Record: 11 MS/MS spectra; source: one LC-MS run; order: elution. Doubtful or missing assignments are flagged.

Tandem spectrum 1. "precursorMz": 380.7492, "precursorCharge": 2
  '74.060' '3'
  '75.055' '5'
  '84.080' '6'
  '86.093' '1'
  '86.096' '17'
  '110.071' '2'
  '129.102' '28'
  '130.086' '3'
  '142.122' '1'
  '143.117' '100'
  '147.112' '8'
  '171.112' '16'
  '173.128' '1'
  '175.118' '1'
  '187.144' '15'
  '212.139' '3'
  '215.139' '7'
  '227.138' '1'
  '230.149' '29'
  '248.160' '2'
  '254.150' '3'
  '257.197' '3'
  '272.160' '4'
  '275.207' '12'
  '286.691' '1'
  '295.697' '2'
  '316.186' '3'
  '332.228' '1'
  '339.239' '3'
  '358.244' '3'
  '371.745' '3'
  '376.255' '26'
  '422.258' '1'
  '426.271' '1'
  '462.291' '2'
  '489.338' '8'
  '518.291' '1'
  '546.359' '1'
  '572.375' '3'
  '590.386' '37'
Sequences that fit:
#1 GITITKK: almost certain
Modified residues: none
Cleavages seen: 5 of 6
Observed mass: 759.484 Da
Fragment ions:
- a2, 143.117
- y5, 590.386
- internal-TK, 230.149
- y1-H2O, 129.102
- y3, 376.255
- imm L/I, 86.096
- b2, 171.112
- internal-IT-CO, 187.144
- y2, 275.207
- y4, 489.338
- y1, 147.112
- internal-IT, 215.139
- imm K-NH3, 84.080
- b3, 272.160
- y1-NH3, 130.086
- internal-TIT, 316.186
- internal-TK-H2O, 212.139
- y5-H2O, 572.375
- y2-H2O, 257.197
- b3-H2O, 254.150
- imm T, 74.060
- parent-H2O++, 371.745
- y3-H2O, 358.244
- y5++, 295.697
- y5-H2O++, 286.691

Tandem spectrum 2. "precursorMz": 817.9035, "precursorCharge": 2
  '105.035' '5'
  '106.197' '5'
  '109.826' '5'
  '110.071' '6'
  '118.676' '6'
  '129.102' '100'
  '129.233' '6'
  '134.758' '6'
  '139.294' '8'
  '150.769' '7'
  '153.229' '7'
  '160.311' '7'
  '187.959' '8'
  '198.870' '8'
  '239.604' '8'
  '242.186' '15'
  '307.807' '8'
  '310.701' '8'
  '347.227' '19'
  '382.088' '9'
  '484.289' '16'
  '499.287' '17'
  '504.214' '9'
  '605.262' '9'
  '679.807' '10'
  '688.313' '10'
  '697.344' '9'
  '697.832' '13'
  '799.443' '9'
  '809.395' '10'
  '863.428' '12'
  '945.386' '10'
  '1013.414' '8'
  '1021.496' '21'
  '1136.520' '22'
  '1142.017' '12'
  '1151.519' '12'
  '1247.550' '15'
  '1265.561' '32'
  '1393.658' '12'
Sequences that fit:
#1 GALKEDGTSYEHSIK: almost certain
Modified residues: none
Cleavages seen: 8 of 14
Observed mass: 1633.792 Da
Fragment ions:
- y1-H2O, 129.102
- y11, 1265.561
- y10, 1136.520
- y9, 1021.496
- y3, 347.227
- b5, 499.287
- y4, 484.289
- y11-H2O, 1247.550
- y2-H2O, 242.186
- y12, 1393.658
- b11, 1151.519
- y7, 863.428
- parent-NH3++, 809.395
- b13++, 688.313
- imm H, 110.071

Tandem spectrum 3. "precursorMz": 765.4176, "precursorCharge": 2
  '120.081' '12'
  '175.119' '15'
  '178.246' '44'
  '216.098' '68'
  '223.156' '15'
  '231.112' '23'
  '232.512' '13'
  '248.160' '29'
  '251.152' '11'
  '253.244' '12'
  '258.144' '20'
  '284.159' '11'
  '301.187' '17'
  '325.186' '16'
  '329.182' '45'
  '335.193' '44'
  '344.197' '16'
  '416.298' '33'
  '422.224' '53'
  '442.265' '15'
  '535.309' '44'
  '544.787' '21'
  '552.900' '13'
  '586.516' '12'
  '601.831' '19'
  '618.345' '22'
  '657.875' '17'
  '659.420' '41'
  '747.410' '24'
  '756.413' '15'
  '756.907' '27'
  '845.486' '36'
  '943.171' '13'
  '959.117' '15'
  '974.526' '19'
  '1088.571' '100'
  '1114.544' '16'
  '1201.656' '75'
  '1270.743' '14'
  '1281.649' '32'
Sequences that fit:
#1 SGALLNEADKDKLR: almost certain
Modified residues: none
Cleavages seen: 8 of 13
Observed mass: 1528.821 Da
Fragment ions:
- y9, 1088.571
- y10, 1201.656
- b3, 216.098
- b4, 329.182
- y5, 659.420
- y7, 845.486
- y3, 416.298
- parent-NH3++, 756.907
- y9++, 544.787
- y8, 974.526
- a4, 301.187
- y11++, 657.875
- b11, 1114.544
- b5, 442.265
- y1, 175.119
- parent-H2O++, 756.413

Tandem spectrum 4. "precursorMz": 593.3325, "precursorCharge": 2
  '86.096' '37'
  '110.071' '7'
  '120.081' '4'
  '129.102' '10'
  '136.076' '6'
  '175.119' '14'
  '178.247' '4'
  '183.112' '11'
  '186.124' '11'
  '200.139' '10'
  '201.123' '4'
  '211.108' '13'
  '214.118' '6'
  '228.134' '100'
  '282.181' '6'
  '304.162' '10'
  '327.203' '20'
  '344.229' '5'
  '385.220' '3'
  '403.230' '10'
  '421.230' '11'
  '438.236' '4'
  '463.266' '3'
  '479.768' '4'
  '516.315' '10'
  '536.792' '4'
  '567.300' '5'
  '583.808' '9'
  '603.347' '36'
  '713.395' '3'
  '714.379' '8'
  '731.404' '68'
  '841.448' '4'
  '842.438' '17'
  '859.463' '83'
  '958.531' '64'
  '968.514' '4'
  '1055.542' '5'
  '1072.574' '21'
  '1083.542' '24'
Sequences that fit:
#1 INVQQSLVER: almost certain
Modified residues: none
Cleavages seen: 9 of 9
Observed mass: 1184.650 Da
Fragment ions:
- b2, 228.134
- y7, 859.463
- y6, 731.404
- y8, 958.531
- imm L/I, 86.096
- y5, 603.347
- y9, 1072.574
- b3, 327.203
- y7-NH3, 842.438
- y1, 175.119
- b2-NH3, 211.108
- internal-NV-CO, 186.124
- internal-SL-H2O, 183.112
- y7-H2O++, 421.230
- y2, 304.162
- a2, 200.139
- y4, 516.315
- y3, 403.230
- y6-NH3, 714.379
- internal-NV, 214.118
- y9-NH3, 1055.542
- y8++, 479.768
- y7-H2O, 841.448
- y9++, 536.792
- internal-SL, 201.123
- b4-NH3, 438.236
- y6-H2O, 713.395
- y3-H2O, 385.220

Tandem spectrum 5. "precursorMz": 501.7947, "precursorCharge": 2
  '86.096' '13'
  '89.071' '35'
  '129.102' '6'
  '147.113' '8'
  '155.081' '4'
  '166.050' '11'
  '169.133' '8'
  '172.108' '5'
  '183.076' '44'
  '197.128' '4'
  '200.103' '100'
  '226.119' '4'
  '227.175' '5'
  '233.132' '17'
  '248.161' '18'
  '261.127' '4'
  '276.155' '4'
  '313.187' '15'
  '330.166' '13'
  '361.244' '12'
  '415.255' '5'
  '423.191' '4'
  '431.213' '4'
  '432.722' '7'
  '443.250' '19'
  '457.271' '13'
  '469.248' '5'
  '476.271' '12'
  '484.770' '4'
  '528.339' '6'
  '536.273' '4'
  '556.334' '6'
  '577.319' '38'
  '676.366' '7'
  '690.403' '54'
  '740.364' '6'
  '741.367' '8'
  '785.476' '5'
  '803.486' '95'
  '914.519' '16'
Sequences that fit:
#1 AQLLTDITK: almost certain
Modified residues: none
Cleavages seen: 7 of 8
Observed mass: 1001.575 Da
Fragment ions:
- b2, 200.103
- y7, 803.486
- y6, 690.403
- b2-NH3, 183.076
- y5, 577.319
- internal-LLTD, 443.250
- y2, 248.161
- y8-NH3, 914.519
- b3, 313.187
- y8-H2O++, 457.271
- imm L/I, 86.096
- internal-LTD, 330.166
- y3, 361.244
- y4, 476.271
- y1, 147.113
- y1-H2O, 129.102
- internal-LL, 227.175
- a2, 172.108
- y7-H2O, 785.476
- internal-TDIT, 431.213

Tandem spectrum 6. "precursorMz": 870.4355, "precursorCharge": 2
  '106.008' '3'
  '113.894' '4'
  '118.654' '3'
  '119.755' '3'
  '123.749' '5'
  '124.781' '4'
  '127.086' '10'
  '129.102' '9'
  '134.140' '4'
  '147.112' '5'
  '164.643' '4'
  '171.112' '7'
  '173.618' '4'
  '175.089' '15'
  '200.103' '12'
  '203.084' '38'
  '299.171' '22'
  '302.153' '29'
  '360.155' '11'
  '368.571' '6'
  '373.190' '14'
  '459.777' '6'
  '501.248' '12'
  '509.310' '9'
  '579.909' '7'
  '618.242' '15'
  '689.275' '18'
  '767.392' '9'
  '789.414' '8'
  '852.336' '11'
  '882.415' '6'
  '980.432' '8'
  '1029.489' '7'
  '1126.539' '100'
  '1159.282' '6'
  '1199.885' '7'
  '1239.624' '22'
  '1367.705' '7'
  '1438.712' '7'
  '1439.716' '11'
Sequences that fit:
#1 AMVAQIPFDEEAYKK: almost certain
Modified residues: none
Cleavages seen: 10 of 14
Observed mass: 1738.856 Da
Fragment ions:
- y9, 1126.539
- b2, 203.084
- b3, 302.153
- y10, 1239.624
- internal-VAQ, 299.171
- internal-PFDEEA, 689.275
- internal-PFDEE, 618.242
- a2, 175.089
- b4, 373.190
- b5, 501.248
- internal-AQ, 200.103
- internal-PFD, 360.155
- y12 iso1, 1439.716
- y4, 509.310
- y1-H2O, 129.102
- y6, 767.392
- y12, 1438.712
- y8, 1029.489
- internal-VA, 171.112
- y7, 882.415
- y1, 147.112

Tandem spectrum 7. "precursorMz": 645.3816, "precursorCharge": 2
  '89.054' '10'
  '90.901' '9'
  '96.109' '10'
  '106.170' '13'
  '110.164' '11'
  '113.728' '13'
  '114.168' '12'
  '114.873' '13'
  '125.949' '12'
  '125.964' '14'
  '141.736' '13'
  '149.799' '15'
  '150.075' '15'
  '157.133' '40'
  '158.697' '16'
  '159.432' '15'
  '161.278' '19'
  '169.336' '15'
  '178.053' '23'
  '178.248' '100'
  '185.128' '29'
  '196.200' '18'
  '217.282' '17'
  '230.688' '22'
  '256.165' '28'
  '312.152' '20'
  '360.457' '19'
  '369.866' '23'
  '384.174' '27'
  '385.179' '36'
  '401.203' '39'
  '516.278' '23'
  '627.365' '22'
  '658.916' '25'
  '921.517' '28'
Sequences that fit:
#1 AIALYLDLNRK: highly likely
Modified residues: none
Cleavages seen: 3 of 10
Observed mass: 1288.749 Da
Fragment ions:
- a2, 157.133
- b2, 185.128
- y7, 921.517
- b3, 256.165
- y5-H2O, 627.365

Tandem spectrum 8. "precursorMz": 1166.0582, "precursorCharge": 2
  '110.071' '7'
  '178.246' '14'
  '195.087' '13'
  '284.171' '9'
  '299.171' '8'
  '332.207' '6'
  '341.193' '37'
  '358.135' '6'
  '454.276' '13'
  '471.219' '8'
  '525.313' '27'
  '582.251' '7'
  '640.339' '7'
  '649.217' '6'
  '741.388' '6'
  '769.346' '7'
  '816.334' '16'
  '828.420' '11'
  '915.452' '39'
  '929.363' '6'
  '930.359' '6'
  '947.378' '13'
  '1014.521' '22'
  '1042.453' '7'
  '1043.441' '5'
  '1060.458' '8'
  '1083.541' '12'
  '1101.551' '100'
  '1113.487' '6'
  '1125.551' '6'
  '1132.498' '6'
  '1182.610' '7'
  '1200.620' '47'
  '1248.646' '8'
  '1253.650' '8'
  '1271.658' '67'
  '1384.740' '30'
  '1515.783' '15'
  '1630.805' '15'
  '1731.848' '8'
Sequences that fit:
#1 LGQGDETDMLAVSVSSTDAIGHK: almost certain
Modified residues: none
Cleavages seen: 18 of 22
Observed mass: 2330.102 Da
Fragment ions:
- y11, 1101.551
- y13, 1271.658
- y12, 1200.620
- y9, 915.452
- y3, 341.193
- y14, 1384.740
- y5, 525.313
- y10, 1014.521
- b8, 816.334
- y16, 1630.805
- y15, 1515.783
- b9, 947.378
- internal-GH, 195.087
- y4, 454.276
- y11-H2O, 1083.541
- y8, 828.420
- y2, 284.171
- b5, 471.219
- y13-H2O, 1253.650
- y17, 1731.848
- b10, 1060.458
- b3, 299.171
- b10-H2O, 1042.453
- y6, 640.339
- y12-H2O, 1182.610
- b6-H2O, 582.251
- imm H, 110.071
- b11-H2O, 1113.487
- y7, 741.388
- internal-GQGD, 358.135
- b9-H2O iso1, 930.359
- b9-H2O, 929.363
- b10-NH3, 1043.441

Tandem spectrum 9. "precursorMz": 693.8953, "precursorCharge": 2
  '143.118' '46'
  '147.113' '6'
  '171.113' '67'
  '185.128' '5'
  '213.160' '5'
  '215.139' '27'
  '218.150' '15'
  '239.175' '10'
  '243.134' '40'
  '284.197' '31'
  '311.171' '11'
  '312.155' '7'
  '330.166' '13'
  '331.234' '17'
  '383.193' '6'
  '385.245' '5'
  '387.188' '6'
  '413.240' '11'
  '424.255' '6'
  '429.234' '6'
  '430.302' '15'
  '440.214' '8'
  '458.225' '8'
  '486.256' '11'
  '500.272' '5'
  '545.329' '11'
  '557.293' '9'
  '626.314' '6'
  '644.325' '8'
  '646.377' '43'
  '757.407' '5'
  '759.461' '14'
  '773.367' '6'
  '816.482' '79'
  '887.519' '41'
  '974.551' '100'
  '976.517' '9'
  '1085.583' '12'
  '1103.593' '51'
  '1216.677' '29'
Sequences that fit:
#1 AVLESAGITDVIAK: almost certain
Modified residues: none
Cleavages seen: 12 of 13
Observed mass: 1385.776 Da
Fragment ions:
- y10, 974.551
- y8, 816.482
- b2, 171.113
- y11, 1103.593
- a2, 143.118
- y6, 646.377
- y9, 887.519
- internal-LE, 243.134
- b3, 284.197
- y12, 1216.677
- internal-IT, 215.139
- y3, 331.234
- y4, 430.302
- y2, 218.150
- y7, 759.461
- internal-LES, 330.166
- y11-H2O, 1085.583
- b4, 413.240
- y5, 545.329
- internal-LES-H2O, 312.155
- internal-VLES, 429.234
- y1, 147.113
- internal-GITD, 387.188
- internal-IA, 185.128
- b5, 500.272
- internal-VL, 213.160
- a4, 385.245

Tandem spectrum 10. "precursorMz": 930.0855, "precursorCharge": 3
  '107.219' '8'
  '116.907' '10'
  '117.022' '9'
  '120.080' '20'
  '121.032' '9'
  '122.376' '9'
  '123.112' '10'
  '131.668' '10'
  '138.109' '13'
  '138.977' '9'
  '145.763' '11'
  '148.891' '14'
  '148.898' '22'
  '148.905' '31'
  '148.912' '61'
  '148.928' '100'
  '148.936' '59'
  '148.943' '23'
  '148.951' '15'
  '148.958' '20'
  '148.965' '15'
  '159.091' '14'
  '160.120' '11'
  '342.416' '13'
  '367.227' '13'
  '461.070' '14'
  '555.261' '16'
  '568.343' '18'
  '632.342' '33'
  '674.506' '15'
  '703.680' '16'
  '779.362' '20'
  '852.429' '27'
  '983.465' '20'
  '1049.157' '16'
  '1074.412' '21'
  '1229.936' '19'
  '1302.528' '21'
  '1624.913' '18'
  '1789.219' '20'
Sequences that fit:
#1 NDDKEGWDNIDIFGWMGYPM(ox)QIK: about even
Observed mass: 2787.235 Da
Fragment ions:
- y5, 632.342
- y7, 852.429
- b9, 1074.412
- b11, 1302.528
- y8, 983.465
- imm F, 120.080
- y5-CH4SO, 568.343
- imm W, 159.091

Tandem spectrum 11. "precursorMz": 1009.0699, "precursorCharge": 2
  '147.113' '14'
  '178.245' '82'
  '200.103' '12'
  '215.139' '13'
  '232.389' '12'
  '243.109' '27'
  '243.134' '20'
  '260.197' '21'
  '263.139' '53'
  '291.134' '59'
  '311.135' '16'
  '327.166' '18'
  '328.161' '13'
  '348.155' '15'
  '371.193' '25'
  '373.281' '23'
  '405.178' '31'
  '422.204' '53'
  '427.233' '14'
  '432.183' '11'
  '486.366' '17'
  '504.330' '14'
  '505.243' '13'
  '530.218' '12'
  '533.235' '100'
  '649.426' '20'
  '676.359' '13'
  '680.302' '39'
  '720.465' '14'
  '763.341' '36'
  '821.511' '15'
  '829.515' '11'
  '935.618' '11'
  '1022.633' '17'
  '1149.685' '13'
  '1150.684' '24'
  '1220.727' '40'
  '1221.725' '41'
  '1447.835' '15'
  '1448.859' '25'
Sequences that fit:
#1 LEQAQNLAQSLTAYILLK: almost certain
Modified residues: none
Cleavages seen: 12 of 17
Observed mass: 2016.125 Da
Fragment ions:
- y11 iso1, 1221.725
- y11, 1220.727
- b3, 371.193
- y3, 373.281
- y2, 260.197
- b2, 243.134
- y5, 649.426
- y4, 486.366
- y13, 1447.835
- y7, 821.511
- y6, 720.465
- y1, 147.113
- internal-AQNL, 427.233
- y10, 1149.685
- internal-QAQ, 328.161
- a2, 215.139

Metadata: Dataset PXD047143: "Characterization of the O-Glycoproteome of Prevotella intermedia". The sample derives from Prevotella intermedia ATCC 25611 = DSM 20706. Proteolysis: trypsin. The experiment used Orbitrap Fusion Lumos as its mass spectrometer.